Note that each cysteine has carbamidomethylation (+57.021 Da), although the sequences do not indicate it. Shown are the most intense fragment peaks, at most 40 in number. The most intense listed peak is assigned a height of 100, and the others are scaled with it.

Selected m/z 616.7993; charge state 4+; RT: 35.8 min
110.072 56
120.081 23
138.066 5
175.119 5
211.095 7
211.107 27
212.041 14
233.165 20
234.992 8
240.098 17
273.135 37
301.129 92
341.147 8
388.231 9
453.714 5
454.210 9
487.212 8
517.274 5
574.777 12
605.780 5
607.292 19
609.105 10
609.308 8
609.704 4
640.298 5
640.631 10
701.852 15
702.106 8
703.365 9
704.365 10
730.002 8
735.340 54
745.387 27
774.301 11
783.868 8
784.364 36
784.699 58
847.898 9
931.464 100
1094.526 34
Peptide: IFGDLSHQLDQPGHSDEQRER, very likely
Modified residues: none
Mass error: +6.2 ppm
Precursor neutral mass: 2463.168 Da
Assigned peaks:
110.072 56 immonium H
120.081 23 immonium F
138.066 5 ?
175.119 5 y1
211.095 7 ?
211.107 27 ?
212.041 14 ?
233.165 20 a2
234.992 8 ?
240.098 17 ?
273.135 37 ?
301.129 92 ?
341.147 8 int(DQP)
388.231 9 ?
453.714 5 ?
454.210 9 ?
487.212 8 ?
517.274 5 ?
574.777 12 ?
605.780 5 y10 2+
607.292 19 ?
609.105 10 ?
609.308 8 ?
609.704 4 ?
640.298 5 y16 3+
640.631 10 ?
701.852 15 ?
702.106 8 ?
703.365 9 ?
704.365 10 ?
730.002 8 ?
735.340 54 y19 3+
745.387 27 ?
774.301 11 ?
783.868 8 y13 2+
784.364 36 y20 3+
784.699 58 y20 3+ isotope
847.898 9 y14 2+
931.464 100 ?
1094.526 34 ?

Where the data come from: The sample originates from Homo sapiens. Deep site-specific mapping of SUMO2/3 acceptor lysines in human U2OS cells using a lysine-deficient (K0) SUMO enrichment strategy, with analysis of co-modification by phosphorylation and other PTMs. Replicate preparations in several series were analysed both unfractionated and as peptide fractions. Sample conditions: strain: U2OS; material: cells; method: Q Exactive HF; fraction: F2. The sample was digested using trypsin. MS/MS fragmentation: HCD.